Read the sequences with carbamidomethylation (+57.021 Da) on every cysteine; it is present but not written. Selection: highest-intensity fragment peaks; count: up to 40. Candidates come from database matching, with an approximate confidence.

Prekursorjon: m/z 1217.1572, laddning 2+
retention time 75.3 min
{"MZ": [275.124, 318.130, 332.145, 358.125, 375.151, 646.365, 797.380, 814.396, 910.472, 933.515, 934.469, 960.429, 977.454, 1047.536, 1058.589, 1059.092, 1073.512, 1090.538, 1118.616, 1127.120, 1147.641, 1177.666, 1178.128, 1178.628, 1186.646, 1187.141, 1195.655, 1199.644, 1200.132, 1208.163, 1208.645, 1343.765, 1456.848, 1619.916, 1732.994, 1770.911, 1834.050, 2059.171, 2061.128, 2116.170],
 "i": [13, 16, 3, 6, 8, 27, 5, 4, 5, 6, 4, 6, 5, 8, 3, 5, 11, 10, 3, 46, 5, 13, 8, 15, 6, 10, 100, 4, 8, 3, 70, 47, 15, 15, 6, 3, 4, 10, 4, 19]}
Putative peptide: [Carbamyl]-HHGPQTLYLPVTLSSIPVFQR, high
Mods: carbamylation on the N-terminus | Formula: C112H173N31O30 | Monoisotopic mass: 2432.2965 Da | Mass error: +1.4 ppm | Intensity explained: 62% | Stretches of unproven order: P4-Q5, P10-V11, T12-L13, S14-I16, P17-R21
Interpreted peaks:
646.365,y5
933.515,y8
1147.641,y10
1343.765,y12
1456.848,y13
1619.916,y14
1732.994,y15
1834.050,y16
2059.171,y18
2116.170,y19
1058.589,y19^2
1127.120,y20^2
318.130,b2
375.151,b3
814.396,b7
977.454,b8
1090.538,b9
1118.616,y20-NH3^2
960.429,b8-NH3
1073.512,b9-NH3
1770.911,b16-NH3
1208.645,precursor-NH3^2
1059.092,y19^2 M+1

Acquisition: The sample was obtained from Homo sapiens. Sample details: strain: BT-474; material: cultured breast cancer cells; extract: full proteome, hydrophilic strong anion exchange fractionation; fraction: 2. Proteolysis: trypsin. Fragmentation technique: HCD.